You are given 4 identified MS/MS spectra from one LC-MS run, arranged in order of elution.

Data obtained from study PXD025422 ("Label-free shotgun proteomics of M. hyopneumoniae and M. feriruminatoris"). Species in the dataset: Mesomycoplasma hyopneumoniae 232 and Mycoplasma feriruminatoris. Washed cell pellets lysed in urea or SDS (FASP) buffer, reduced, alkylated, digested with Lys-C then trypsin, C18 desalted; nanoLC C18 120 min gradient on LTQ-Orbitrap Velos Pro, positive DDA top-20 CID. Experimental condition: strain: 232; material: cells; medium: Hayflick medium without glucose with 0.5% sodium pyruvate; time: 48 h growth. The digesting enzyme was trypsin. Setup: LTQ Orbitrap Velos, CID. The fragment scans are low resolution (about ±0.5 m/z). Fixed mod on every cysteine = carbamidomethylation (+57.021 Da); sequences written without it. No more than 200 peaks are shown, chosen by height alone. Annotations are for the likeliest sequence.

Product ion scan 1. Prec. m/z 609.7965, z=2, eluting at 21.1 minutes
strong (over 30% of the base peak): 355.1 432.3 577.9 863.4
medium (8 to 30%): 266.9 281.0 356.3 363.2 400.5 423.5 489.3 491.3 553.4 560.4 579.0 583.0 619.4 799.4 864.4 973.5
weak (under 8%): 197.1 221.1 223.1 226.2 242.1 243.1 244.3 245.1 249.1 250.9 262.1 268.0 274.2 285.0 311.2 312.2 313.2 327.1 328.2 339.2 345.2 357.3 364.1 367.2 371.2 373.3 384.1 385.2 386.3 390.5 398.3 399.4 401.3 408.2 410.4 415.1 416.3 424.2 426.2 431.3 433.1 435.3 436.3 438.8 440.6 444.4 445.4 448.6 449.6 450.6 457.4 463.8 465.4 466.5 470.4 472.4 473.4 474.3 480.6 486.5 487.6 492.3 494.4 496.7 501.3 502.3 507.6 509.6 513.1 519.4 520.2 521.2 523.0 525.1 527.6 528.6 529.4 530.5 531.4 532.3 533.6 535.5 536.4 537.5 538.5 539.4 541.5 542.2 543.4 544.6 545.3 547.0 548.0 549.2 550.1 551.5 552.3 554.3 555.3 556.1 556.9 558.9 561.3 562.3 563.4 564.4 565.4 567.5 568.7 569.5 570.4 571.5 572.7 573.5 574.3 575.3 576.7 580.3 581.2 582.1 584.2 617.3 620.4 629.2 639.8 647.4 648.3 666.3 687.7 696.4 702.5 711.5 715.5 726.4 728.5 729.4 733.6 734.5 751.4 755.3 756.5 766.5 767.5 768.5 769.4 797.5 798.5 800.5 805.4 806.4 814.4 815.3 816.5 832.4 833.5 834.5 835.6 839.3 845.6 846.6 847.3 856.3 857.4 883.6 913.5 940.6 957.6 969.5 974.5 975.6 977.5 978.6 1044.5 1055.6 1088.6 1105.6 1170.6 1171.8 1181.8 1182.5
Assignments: 262.1 (y2+), 363.2 (y3+), 491.3 (y4+), 619.4 (y5+), 766.5 (y6+), 863.4 (y7+), 432.3 (y7++), 977.5 (y8+), 489.3 (y8++), 553.4 (y10++), 242.1 (b3+), 356.3 (b4+), 423.5 (y7-H2O++), 339.2 (b4-NH3+), 436.3 (b5-NH3+), 328.2 (a4+), 357.3 (b4+ M+1), 364.1 (y3+ M+1), 492.3 (y4+ M+1), 620.4 (y5+ M+1), 767.5 (y6+ M+1), 864.4 (y7+ M+1), 978.6 (y8+ M+1)
Potential peptides: {"IGANPM[Oxidation]QQTSR": 0.99}
Matched intensity: 36%
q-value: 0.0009
Neutral mass: 1217.578 Da

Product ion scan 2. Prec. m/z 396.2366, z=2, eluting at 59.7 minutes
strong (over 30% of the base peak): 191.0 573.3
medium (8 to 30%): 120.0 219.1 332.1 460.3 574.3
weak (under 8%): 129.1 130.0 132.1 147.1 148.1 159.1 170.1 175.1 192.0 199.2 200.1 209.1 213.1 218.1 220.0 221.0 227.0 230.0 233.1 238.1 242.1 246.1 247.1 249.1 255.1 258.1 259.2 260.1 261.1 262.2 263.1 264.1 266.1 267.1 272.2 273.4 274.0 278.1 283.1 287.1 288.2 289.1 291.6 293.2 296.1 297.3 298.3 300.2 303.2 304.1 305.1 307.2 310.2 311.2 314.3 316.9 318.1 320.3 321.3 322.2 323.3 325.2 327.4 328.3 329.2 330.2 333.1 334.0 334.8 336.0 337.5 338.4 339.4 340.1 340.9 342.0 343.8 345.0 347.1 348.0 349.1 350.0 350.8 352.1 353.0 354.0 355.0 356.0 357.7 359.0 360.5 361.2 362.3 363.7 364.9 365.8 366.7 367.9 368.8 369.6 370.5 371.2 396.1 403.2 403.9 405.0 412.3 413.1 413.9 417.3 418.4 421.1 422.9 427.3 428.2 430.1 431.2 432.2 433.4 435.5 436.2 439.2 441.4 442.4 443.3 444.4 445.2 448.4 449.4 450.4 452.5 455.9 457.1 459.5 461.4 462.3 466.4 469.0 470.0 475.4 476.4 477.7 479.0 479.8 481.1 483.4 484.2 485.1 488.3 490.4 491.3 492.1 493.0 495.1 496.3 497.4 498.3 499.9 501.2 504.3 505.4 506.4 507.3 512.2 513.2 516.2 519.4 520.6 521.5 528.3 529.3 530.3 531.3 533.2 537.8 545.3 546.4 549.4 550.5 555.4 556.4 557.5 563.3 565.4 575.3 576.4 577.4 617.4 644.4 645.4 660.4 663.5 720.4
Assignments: 218.1 (y2+), 347.1 (y3+), 460.3 (y4+), 573.3 (y5+), 287.1 (y5++), 720.4 (y6+), 361.2 (y6++), 219.1 (b2+), 332.1 (b3+), 445.2 (b4+), 574.3 (b5+), 191.0 (a2+), 120.0 (F immonium), 461.4 (y4+ M+1), 575.3 (b5+ M+1)
Potential peptides: {"AFLLEAK": 0.99}
Matched intensity: 69%
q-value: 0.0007
Neutral mass: 790.459 Da

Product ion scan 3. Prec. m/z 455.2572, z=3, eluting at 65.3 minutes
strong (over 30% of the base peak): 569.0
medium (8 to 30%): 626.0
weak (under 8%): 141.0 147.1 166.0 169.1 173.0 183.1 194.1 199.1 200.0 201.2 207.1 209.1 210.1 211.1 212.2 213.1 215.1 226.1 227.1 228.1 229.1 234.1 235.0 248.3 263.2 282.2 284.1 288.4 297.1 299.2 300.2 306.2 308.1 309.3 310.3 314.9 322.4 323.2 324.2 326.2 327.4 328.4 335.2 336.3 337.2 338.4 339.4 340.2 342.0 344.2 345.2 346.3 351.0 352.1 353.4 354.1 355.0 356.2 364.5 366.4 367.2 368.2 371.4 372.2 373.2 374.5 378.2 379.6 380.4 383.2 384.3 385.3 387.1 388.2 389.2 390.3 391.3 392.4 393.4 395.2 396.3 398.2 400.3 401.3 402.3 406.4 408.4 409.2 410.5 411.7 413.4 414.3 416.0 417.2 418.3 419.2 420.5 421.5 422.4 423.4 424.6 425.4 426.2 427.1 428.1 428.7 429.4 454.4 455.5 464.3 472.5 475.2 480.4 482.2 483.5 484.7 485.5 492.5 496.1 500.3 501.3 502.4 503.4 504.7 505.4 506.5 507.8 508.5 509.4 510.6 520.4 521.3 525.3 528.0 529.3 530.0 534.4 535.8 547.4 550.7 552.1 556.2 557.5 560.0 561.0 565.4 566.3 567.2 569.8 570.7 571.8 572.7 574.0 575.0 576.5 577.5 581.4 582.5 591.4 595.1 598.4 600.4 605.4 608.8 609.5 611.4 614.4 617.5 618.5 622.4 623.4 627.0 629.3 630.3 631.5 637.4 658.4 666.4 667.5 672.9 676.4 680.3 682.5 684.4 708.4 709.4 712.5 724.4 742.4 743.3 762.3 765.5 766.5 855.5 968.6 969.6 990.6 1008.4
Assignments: 569.0 (y10++), 379.6 (y10+++), 626.0 (y11++), 228.1 (b2+), 211.1 (b2-NH3+)
Potential peptides: {"INPALIIEESHK": 0.90}
Matched intensity: 65%
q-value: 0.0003
Neutral mass: 1362.750 Da

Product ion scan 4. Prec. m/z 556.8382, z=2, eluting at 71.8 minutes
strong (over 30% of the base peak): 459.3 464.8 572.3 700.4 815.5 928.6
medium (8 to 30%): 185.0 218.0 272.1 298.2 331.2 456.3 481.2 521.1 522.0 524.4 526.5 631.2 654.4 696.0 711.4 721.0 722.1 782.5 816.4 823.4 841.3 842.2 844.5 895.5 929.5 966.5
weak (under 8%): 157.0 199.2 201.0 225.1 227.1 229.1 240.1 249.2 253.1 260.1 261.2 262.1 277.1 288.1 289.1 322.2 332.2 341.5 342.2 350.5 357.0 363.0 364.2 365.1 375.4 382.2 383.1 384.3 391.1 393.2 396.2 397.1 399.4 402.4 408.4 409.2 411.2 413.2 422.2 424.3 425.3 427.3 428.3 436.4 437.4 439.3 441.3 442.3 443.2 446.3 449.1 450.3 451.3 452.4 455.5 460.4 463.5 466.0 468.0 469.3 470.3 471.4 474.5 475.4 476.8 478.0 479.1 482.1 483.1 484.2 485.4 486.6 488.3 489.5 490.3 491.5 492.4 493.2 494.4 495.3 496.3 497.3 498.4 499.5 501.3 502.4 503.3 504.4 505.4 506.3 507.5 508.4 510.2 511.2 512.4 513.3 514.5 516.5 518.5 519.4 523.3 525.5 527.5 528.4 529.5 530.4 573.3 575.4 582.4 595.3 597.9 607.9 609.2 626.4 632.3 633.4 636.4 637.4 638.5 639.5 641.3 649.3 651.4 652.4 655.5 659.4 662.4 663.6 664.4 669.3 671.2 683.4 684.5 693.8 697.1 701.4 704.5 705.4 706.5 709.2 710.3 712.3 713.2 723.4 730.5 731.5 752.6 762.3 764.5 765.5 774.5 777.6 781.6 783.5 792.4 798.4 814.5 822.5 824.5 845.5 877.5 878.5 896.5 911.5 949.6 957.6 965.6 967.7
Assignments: 218.0 (y2+), 331.2 (y3+), 459.3 (y4+), 572.3 (y5+), 700.4 (y6+), 815.5 (y7+), 928.6 (y8+), 464.8 (y8++), 185.0 (b2+), 298.2 (b3+), 413.2 (b4+), 654.4 (b6+), 782.5 (b7+), 895.5 (b8+), 966.5 (b9+), 523.3 (b5-H2O+), 877.5 (b8-H2O+), 460.4 (y4+ M+1), 573.3 (y5+ M+1), 655.5 (b6+ M+1), 701.4 (y6+ M+1), 783.5 (b7+ M+1), 816.4 (y7+ M+1), 896.5 (b8+ M+1), 929.5 (y8+ M+1), 967.7 (b9+ M+1)
Potential peptides: {"ALLDQIQIAK": 0.99}
Matched intensity: 45%
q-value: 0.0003
Neutral mass: 1111.662 Da